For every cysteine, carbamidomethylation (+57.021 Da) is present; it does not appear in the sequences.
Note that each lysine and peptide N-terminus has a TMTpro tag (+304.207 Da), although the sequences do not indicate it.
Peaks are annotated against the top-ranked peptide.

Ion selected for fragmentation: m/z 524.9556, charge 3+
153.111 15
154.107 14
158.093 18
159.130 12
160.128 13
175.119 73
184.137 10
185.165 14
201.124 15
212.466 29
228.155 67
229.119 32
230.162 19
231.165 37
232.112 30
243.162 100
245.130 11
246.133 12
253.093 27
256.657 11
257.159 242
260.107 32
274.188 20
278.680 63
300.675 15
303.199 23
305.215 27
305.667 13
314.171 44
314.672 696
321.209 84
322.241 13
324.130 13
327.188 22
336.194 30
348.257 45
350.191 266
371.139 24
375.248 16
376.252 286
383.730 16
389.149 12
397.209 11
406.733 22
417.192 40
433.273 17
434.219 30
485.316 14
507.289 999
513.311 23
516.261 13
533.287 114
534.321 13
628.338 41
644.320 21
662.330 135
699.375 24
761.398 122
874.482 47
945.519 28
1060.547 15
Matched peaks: 175.119 [y1], 274.188 [y2], 434.219 [y3], 533.287 [y4], 662.330 [y5], 761.398 [y6], 874.482 [y7], 945.519 [y8], 1060.547 [y9], 376.252 [b1], 513.311 [b2], 257.159 [b2^2+], 628.338 [b3], 314.672 [b3^2+], 699.375 [b4], 350.191 [b4^2+], 406.733 [b5^2+], 158.093 [y1-NH3], 417.192 [y3-NH3], 516.261 [y4-NH3], 644.320 [y5-H2O], 305.667 [b3-H2O^2+], 348.257 [a1], 485.316 [a2], 201.124 [internal VE-CO], 229.119 [internal VE], 232.112 [internal VC-CO], 253.093 [internal HD], 260.107 [internal VC], 324.130 [internal HDA], 371.139 [internal EVC-H2O], 389.149 [internal EVC], 305.215 [tag ion]
Likeliest peptide: AHDALVEVCVR
ID confidence: 99%
Modified residues: only the fixed ones | Chemical formula: C61[13C]7H114N18[15N]2O20S | Matched intensity: 60% | Bond coverage: 10 of 10 | Protein match: Plexin-A1 (Plxna1, A0A8I6AGW9) | Position in protein: 1031-1041 | Species: Rattus norvegicus | Observed mass: 1571.845 Da | Stretches of unproven order: none

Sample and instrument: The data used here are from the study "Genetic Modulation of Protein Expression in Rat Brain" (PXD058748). This sample is of Rattus norvegicus origin. Sample conditions: material: whole brain. Proteins were digested with trypsin. The spectra come from Orbitrap Fusion, and fragmentation was by HCD.